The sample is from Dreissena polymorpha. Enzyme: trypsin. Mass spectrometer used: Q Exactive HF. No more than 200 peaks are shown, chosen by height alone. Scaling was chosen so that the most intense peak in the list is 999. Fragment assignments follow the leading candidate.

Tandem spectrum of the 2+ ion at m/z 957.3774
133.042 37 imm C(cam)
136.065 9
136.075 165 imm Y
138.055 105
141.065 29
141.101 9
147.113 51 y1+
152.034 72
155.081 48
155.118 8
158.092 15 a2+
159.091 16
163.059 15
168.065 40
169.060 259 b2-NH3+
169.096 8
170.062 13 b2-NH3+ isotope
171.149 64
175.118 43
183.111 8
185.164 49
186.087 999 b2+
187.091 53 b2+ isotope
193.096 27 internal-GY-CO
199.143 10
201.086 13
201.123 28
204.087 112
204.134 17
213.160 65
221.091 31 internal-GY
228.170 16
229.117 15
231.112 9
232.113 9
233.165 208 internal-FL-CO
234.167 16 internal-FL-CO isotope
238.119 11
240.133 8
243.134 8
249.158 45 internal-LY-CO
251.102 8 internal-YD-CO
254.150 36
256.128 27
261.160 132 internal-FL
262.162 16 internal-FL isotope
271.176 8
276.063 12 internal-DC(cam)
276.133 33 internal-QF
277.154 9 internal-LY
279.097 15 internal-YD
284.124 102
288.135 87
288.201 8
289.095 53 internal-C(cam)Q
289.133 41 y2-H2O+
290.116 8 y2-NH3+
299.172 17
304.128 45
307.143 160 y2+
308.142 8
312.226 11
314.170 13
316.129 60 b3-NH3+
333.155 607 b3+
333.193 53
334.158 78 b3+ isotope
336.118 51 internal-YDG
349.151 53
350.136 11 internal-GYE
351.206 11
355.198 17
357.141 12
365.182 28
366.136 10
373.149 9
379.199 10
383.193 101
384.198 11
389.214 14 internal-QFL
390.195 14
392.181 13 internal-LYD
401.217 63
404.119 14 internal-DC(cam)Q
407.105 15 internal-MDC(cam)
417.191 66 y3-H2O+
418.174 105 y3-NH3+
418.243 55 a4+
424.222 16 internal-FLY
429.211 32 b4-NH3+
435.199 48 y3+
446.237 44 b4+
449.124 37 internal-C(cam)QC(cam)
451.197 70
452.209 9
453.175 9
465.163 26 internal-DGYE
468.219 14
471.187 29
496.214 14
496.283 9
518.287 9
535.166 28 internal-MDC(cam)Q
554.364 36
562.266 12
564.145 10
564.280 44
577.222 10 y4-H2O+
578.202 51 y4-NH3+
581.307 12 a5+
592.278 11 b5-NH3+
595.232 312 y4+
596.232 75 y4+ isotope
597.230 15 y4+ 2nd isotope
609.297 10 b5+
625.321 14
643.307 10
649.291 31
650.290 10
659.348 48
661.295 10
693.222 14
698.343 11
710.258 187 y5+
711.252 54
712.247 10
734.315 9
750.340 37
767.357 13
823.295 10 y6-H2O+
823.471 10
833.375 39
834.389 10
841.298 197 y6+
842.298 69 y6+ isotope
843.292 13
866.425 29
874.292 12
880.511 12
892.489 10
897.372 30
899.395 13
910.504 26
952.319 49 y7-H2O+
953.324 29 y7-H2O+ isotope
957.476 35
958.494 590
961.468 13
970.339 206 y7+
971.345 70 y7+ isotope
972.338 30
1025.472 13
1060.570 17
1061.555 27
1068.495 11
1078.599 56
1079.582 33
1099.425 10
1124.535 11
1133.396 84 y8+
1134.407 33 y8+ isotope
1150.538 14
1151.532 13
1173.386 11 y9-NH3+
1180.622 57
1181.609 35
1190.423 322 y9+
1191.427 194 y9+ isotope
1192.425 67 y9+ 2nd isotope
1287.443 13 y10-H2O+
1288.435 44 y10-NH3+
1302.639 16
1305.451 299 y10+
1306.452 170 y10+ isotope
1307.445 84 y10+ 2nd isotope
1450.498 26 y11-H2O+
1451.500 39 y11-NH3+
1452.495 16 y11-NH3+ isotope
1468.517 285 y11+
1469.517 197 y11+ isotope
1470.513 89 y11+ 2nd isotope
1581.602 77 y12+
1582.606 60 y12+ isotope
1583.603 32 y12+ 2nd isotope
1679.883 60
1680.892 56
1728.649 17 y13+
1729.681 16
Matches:
- GQFLYDGYEMDC(cam)QC(cam)K: 0.99
Modified residues: carbamidomethylation on C12 and carbamidomethylation on C14
Theoretical neutral mass: 1912.7430 Da
Precursor error: -1.4 ppm
Share of listed intensity explained: 68%
Bond coverage: 13 of 14
From protein: Uncharacterized protein (DPMN_031324, A0A9D4RH80)
Organism: Dreissena polymorpha
Order not fixed by the main ion series: G1-Q2